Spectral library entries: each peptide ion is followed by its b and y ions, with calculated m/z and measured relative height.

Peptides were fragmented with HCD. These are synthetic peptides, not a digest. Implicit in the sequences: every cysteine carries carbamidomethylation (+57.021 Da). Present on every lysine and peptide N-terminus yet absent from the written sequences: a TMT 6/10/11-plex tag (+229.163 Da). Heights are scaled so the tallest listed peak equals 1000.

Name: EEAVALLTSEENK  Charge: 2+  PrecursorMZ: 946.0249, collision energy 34
359.213 <364> = b(1)+
376.276 <455> = y(1)+
488.255 <545> = b(2)+
490.319 <364> = y(2)+
559.292 <818> = b(3)+
619.361 <273> = y(3)+
658.361 <909> = b(4)+
729.398 <1000> = b(5)+
748.404 <182> = y(4)+
835.436 <364> = y(5)+
842.482 <818> = b(6)+
936.484 <818> = y(6)+
955.566 <455> = b(7)+
1049.568 <545> = y(7)+
1056.614 <182> = b(8)+
1162.652 <364> = y(8)+
1233.689 <636> = y(9)+
1332.757 <182> = y(10)+
1403.794 <182> = y(11)+
1532.837 <91> = y(12)+

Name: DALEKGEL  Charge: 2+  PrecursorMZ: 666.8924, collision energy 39
345.197 <1000> = b(1)+
416.234 <670> = b(2)+
508.313 <350> = b(5)++
529.318 <530> = b(3)+
536.824 <230> = b(6)++
601.345 <650> = b(7)++
658.361 <730> = b(4)+
675.424 <550> = y(4)+
804.466 <260> = y(5)+
917.551 <180> = y(6)+
988.588 <310> = y(7)+

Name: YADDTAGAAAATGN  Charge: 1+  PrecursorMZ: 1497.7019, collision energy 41
133.061 <40> = y(1)+
190.082 <20> = y(2)+
291.130 <20> = y(3)+
393.234 <520> = b(1)+
464.271 <230> = b(2)+
579.298 <590> = b(3)+
694.325 <1000> = b(4)+
795.372 <250> = b(5)+
866.409 <200> = b(6)+
923.431 <410> = b(7)+
994.468 <240> = b(8)+
1065.505 <90> = b(9)+
1136.542 <30> = b(10)+

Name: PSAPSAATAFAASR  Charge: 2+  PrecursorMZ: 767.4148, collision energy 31
175.119 <320> = y(1)+
333.188 <70> = y(3)+
404.225 <70> = y(4)+
414.255 <470> = b(2)+
485.292 <1000> = b(3)+
622.331 <50> = y(6)+
669.377 <60> = b(5)+
723.378 <40> = y(7)+
740.414 <130> = b(6)+
794.416 <70> = y(8)+
811.451 <120> = b(7)+
912.499 <90> = b(8)+
952.485 <70> = y(10)+
983.536 <110> = b(9)+
1049.537 <1000> = y(11)+
1120.575 <160> = y(12)+
1130.604 <60> = b(10)+
1201.641 <50> = b(11)+
1207.607 <130> = y(13)+
1272.679 <40> = b(12)+

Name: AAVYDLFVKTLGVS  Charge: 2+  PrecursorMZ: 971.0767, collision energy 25
301.207 <60> = b(1)+
372.244 <60> = b(2)+
471.313 <130> = b(3)+
476.271 <10> = y(5)+
634.376 <60> = b(4)+
733.445 <180> = b(9)++
749.403 <200> = b(5)+
783.968 <140> = b(10)++
833.529 <80> = y(6)+
840.510 <490> = b(11)++
862.487 <60> = b(6)+
869.021 <250> = b(12)++
918.555 <1000> = b(13)++
932.598 <50> = y(7)+
1009.556 <50> = b(7)+
1079.666 <40> = y(8)+
1108.624 <50> = b(8)+
1192.750 <100> = y(9)+
1470.841 <40> = y(11)+
1640.946 <10> = y(13)+

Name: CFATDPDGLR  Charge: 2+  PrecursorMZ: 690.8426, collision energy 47
175.119 <650> = y(1)+
288.203 <40> = y(2)+
345.224 <1000> = y(3)+
390.201 <430> = b(1)+
460.251 <30> = y(4)+
537.269 <170> = b(2)+
557.304 <560> = y(5)+
608.306 <140> = b(3)+
709.354 <50> = b(4)+
824.381 <160> = b(5)+

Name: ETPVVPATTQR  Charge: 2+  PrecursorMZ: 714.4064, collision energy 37
175.119 <310> = y(1)+
303.178 <50> = y(2)+
359.213 <730> = b(1)+
404.225 <50> = y(3)+
460.260 <610> = b(2)+
505.273 <40> = y(4)+
557.313 <30> = b(3)+
576.310 <30> = y(5)+
656.382 <690> = b(4)+
673.363 <600> = y(6)+
755.450 <920> = b(5)+
772.431 <150> = y(7)+
852.503 <20> = b(6)+
871.500 <80> = y(8)+
923.540 <100> = b(7)+
968.552 <1000> = y(9)+
1024.588 <50> = b(8)+
1069.600 <480> = y(10)+
1125.635 <20> = b(9)+
1253.694 <110> = b(10)+